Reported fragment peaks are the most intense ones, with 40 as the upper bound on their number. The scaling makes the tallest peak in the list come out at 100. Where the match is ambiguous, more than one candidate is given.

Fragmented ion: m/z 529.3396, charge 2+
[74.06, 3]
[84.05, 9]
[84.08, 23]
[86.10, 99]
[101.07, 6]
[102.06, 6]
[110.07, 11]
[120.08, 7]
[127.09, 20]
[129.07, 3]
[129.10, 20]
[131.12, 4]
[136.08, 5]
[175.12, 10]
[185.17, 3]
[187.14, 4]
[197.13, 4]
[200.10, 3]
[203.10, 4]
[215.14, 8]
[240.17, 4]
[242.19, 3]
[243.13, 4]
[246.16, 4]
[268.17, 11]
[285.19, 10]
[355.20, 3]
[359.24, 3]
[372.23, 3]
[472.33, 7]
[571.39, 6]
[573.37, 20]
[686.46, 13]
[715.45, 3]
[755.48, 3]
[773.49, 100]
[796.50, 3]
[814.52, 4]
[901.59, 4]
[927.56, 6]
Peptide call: LK(+43.01)SLTLLAR (prob. 50%); alternatively (+43.01)-LKSLTLLAR (prob. 35%)
Fragment assignments for the first candidate:
74.06 imm(T)
86.10 imm(L/I)
175.12 y1
187.14 internal-LT-CO
197.13 internal-LT-H2O
215.14 internal-LT
246.16 y2
268.17 b2-NH3
285.19 b2
355.20 b3-NH3
359.24 y3
372.23 b3
472.33 y4
573.37 y5
686.46 y6
755.48 y7-H2O
773.49 y7
927.56 y8-NH3

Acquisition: Taxon: Enterobacter cloacae. Sample details: strain: ATCC 23355; material: cell lysate; extract: streptavidin enrichment of click-labelled proteins. The peptides result from digestion with trypsin. Run on Q Exactive Plus. Peaks come from MaxQuant's processed lists, in which most multiply charged fragments are given as 1+.